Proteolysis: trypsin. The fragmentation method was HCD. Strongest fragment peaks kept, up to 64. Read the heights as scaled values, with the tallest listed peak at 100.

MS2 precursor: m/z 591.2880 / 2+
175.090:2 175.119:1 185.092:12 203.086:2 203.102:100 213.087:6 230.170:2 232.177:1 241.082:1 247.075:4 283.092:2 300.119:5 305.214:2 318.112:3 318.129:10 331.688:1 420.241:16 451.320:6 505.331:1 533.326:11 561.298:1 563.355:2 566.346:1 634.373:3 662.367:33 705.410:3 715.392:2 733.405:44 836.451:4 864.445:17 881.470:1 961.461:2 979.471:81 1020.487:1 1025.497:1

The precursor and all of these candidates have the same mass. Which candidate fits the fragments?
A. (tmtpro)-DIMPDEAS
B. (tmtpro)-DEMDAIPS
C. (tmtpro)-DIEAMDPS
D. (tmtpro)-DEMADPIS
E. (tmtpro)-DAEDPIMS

(tmtpro)-DIEAMDPS, option C.

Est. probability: 0.99
Labelled peaks: int. AM-CO at 175.090; y2-H2O+ at 185.092; int. AM at 203.086; y2+ at 203.102; int. DP at 213.087; int. MD at 247.075; y3-H2O+ at 300.119; tag ion at 305.214; int. AMD at 318.112; y3+ at 318.129; b1+ at 420.241; a2+ at 505.331; b2+ at 533.326; a3+ at 634.373; b3+ at 662.367; a4+ at 705.410; b4-H2O+ at 715.392; b4+ at 733.405; a5+ at 836.451; b5+ at 864.445; b6-H2O+ at 961.461; b6+ at 979.471